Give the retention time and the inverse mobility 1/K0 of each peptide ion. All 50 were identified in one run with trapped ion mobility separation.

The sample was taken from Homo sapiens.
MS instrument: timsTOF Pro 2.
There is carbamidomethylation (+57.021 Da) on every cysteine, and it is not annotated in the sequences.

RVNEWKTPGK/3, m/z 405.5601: 16.2 min, 1/K0 0.736
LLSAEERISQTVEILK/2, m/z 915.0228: 37.2 min, 1/K0 1.175
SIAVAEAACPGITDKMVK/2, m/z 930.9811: 29.6 min, 1/K0 1.175
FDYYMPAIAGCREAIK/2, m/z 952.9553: 34.8 min, 1/K0 1.203
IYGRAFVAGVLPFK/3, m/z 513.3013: 38.4 min, 1/K0 0.801
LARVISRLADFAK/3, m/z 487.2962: 30.5 min, 1/K0 0.773
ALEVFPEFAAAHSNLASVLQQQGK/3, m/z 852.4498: 43.2 min, 1/K0 1.100
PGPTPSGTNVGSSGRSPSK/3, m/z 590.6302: 15.9 min, 1/K0 0.814
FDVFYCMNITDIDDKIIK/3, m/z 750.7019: 45.2 min, 1/K0 0.941
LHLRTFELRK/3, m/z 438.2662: 23.5 min, 1/K0 0.713
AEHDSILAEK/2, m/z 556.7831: 18.9 min, 1/K0 0.861
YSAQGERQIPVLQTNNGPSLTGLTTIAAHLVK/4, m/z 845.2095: 43.9 min, 1/K0 1.037
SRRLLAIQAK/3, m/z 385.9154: 19.5 min, 1/K0 0.751
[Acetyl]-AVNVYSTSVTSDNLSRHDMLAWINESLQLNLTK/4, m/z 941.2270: 51.4 min, 1/K0 1.091
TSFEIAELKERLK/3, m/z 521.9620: 30.7 min, 1/K0 0.765
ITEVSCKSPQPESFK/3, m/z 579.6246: 22.1 min, 1/K0 0.852
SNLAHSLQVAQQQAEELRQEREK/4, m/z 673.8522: 30.3 min, 1/K0 0.870
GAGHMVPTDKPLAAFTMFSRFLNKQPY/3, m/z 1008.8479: 44.5 min, 1/K0 1.188
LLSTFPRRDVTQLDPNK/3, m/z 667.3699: 28.1 min, 1/K0 0.898
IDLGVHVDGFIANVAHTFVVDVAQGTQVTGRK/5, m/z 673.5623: 52.1 min, 1/K0 0.950
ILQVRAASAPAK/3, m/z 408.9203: 20.2 min, 1/K0 0.771
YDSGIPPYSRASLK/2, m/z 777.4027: 25.6 min, 1/K0 1.010
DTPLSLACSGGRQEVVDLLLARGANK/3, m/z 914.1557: 41.5 min, 1/K0 1.103
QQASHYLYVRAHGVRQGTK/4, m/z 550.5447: 17.6 min, 1/K0 0.787
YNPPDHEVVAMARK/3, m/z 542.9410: 22.0 min, 1/K0 0.813
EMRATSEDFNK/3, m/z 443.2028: 18.0 min, 1/K0 0.721
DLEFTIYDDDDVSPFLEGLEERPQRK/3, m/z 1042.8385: 44.8 min, 1/K0 1.060
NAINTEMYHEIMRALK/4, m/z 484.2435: 37.9 min, 1/K0 0.741
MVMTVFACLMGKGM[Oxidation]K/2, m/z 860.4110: 40.7 min, 1/K0 1.135
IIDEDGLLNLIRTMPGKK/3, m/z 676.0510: 41.9 min, 1/K0 0.926
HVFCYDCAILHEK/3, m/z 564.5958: 27.8 min, 1/K0 0.835
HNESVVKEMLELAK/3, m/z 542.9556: 34.9 min, 1/K0 0.834
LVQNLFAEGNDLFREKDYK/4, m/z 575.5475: 36.9 min, 1/K0 0.805
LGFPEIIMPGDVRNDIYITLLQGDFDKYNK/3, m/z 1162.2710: 51.3 min, 1/K0 1.231
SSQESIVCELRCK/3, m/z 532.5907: 26.4 min, 1/K0 0.762
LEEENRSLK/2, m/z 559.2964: 15.0 min, 1/K0 0.856
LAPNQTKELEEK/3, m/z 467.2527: 18.5 min, 1/K0 0.739
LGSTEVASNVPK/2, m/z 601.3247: 22.5 min, 1/K0 0.901
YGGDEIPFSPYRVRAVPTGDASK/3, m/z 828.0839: 31.6 min, 1/K0 0.937
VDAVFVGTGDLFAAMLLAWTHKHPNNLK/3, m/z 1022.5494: 52.0 min, 1/K0 1.195
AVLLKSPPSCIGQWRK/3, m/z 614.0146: 28.4 min, 1/K0 0.871
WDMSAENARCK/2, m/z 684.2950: 21.1 min, 1/K0 0.946
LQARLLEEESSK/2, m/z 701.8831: 23.8 min, 1/K0 0.978
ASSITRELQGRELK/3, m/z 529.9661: 22.8 min, 1/K0 0.781
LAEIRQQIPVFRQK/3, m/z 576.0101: 28.0 min, 1/K0 0.839
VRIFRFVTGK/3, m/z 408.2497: 27.6 min, 1/K0 0.710
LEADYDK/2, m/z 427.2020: 17.5 min, 1/K0 0.756
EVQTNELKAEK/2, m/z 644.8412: 16.7 min, 1/K0 0.939
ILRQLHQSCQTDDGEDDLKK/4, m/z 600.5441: 18.7 min, 1/K0 0.827
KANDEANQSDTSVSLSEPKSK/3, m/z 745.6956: 18.2 min, 1/K0 0.962